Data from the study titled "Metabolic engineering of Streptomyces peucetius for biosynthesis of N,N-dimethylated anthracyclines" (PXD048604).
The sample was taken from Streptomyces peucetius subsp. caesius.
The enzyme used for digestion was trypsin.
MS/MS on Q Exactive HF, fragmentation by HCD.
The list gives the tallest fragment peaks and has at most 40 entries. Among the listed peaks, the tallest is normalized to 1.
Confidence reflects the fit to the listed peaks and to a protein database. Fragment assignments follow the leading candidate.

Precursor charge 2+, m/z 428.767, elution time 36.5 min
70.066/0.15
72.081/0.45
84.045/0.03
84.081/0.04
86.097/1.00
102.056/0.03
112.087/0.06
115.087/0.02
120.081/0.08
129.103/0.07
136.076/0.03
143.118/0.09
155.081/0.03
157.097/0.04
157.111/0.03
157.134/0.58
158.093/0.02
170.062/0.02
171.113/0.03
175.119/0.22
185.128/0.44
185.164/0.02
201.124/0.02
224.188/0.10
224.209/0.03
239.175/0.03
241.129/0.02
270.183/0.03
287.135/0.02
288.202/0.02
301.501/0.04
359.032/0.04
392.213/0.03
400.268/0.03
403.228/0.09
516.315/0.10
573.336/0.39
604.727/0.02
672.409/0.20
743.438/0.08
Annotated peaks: 175.12 -> y1 +R, 403.23 -> y3 +VE, 516.32 -> y4 +L, 573.34 -> y5 +G, 672.41 -> y6 +V, 743.44 -> y7 +A, 185.13 -> b2 +LA, 158.09 -> y1-NH3, 287.14 -> y2-NH3, 157.13 -> a2, 129.10 -> int(VG-CO), 143.12 -> int(AV-CO), 157.10 -> int(VG), 171.11 -> int(AV), 270.18 -> int(VGL), 72.08 -> immonium V, 84.05 -> immonium E-H2O, 86.10 -> immonium L/I, 102.06 -> immonium E, 112.09 -> immonium R-NH3
Best hit: LAVGLVER, probability 99%
Modified residues: none
Elemental formula: C38H69N11O11
Explained intensity: 83%
Bonds covered: 6 of 7
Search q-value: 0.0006
Protein: Acetate kinase (ackA, A0ABY6IBV2)
Residues: 29-36
Precursor neutral mass: 855.519 Da
Order not shown by the fragments: V6-E7